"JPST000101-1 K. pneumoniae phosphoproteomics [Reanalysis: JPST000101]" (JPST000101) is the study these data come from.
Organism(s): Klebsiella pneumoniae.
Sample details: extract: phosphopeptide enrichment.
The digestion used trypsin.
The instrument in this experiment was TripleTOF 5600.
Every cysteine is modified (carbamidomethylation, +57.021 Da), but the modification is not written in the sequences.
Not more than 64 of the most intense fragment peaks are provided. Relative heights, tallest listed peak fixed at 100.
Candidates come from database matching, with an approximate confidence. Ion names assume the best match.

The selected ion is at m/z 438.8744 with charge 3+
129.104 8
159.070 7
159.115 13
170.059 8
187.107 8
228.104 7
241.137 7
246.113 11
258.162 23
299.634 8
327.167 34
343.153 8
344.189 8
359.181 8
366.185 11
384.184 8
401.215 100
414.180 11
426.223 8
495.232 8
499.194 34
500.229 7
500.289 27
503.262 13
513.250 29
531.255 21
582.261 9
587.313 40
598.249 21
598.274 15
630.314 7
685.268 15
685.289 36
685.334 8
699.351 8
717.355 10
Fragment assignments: 499.194 is y4, 598.249 is y5, 299.634 is y5²⁺, 685.289 is y6, 343.153 is y6²⁺, 531.255 is b5, 630.314 is b6, 717.355 is b7, 129.104 is y1-H2O, 344.189 is y3-H3PO4, 401.215 is y4-H3PO4, 500.289 is y5-H3PO4, 587.313 is y6-H3PO4, 513.250 is b5-H2O, 699.351 is b7-H2O, 258.162 is a2, 503.262 is a5, 187.107 is internal VS
Candidate: WVSASVSVGS[+79.9663]QK
Certainty: probable
Order not shown by the fragments: W1-S5, G9-K12